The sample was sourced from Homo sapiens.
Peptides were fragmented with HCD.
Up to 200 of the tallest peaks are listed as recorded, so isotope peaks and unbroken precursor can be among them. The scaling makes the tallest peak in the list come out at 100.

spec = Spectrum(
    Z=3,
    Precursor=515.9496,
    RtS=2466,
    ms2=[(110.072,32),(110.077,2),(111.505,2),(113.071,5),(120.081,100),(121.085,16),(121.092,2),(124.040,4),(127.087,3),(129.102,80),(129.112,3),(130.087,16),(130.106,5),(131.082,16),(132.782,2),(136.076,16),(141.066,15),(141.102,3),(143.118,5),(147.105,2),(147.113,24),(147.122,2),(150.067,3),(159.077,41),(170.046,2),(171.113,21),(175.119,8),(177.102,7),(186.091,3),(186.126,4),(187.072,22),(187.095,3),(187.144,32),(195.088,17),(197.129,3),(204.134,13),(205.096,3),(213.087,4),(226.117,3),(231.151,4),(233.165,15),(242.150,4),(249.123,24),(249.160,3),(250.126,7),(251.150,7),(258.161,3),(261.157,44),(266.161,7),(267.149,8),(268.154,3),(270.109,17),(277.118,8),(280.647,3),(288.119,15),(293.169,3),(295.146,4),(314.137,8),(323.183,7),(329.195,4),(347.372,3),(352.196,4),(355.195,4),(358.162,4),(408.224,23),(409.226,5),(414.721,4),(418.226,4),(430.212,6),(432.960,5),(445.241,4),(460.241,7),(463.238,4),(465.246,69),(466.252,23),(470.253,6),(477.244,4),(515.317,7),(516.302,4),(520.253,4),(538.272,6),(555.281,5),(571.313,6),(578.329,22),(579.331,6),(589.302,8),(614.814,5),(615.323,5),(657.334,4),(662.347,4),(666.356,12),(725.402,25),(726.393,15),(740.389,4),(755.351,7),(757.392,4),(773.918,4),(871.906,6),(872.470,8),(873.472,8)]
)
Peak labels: 147.113 (y1 +K), 204.134 (y2 +G), 261.157 (y3 +G), 131.082 (y3^2), 408.224 (y4 +F), 465.246 (y5 +G), 578.329 (y6 +I), 725.402 (y7 +F), 872.470 (y8 +F), 666.356 (y12^2), 352.196 (b3 +TIH), 129.102 (y1-H2O), 130.087 (y1-NH3), 186.126 (y2-H2O), 197.129 (b2-H2O), 187.144 (a2), 143.118 (internal IG-CO), 171.113 (internal IG), 177.102 (internal GF-CO), 195.088 (internal HG), 205.096 (internal GF), 251.150 (internal IH), 266.161 (internal HK), 267.149 (internal FF-CO), 295.146 (internal FF), 323.183 (internal GHK), 460.241 (internal HGHK), 470.253 (internal GHKF), 110.072 (immonium H), 120.081 (immonium F), 121.085 (immonium F iso1), 130.106 (y1-H2O iso1), 268.154 (internal FF-CO iso1), 409.226 (y4 iso1), 466.252 (y5 iso1), 579.331 (y6 iso1), 873.472 (y8 iso1)
Interpretation: TIHGHKFFIGFGGK
Certainty: 99%
Modified residues: none | Elemental formula: C75H108N20O16 | Calculated monoisotopic mass: 1544.8252 Da | Precursor error: +1.1 ppm | Share of listed intensity explained: 63% | Bonds covered: 10 of 13 | Species: Homo sapiens | Residues whose order the peaks leave open: T1-I2, G4-K6